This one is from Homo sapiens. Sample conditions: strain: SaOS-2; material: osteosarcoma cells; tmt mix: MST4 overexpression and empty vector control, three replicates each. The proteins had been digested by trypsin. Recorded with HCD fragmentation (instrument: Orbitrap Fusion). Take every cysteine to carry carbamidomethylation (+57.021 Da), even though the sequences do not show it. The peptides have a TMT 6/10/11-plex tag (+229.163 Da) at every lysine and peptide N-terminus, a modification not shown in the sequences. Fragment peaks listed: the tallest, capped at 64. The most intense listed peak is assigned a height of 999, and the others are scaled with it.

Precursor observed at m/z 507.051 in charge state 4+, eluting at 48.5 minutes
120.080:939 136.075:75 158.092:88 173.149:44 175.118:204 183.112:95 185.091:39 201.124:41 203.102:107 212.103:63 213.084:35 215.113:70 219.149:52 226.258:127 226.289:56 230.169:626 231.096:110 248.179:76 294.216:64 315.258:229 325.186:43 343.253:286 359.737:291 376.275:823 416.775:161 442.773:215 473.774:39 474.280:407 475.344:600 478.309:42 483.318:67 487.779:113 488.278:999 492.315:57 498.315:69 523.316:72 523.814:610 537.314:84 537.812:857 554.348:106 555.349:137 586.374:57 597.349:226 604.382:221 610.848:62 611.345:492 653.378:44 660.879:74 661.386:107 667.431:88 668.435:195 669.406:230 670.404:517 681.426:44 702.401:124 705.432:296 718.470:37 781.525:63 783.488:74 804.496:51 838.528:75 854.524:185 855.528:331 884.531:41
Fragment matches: 376.275: y1 | 475.344: y2 | 604.382: y3 | 705.432: y4 | 804.496: y5 | 294.216: b1 2+ | 718.470: b2 | 359.737: b2 2+ | 488.278: b4 2+ | 537.812: b5 2+ | 611.345: b6 2+ | 660.879: b7 2+ | 586.374: y3-H2O | 702.401: b8-H2O 2+ | 183.112: int. VT-H2O | 201.124: int. VT | 203.102: int. TE-CO | 231.096: int. TE | 120.080: imm F | 230.169: whole tag | 661.386: b7 2+ isotope
Shortlist:
1. KMPCVFVTEVK: secure
Molecular formula: C84[13C]12H160N17[15N]3O22S2
Calculated mass: 2024.1771 Da
Share of listed intensity explained: 55%
Organism: Homo sapiens
Measured neutral mass: 2024.175 Da
Residues the ladder does not order: P3-C4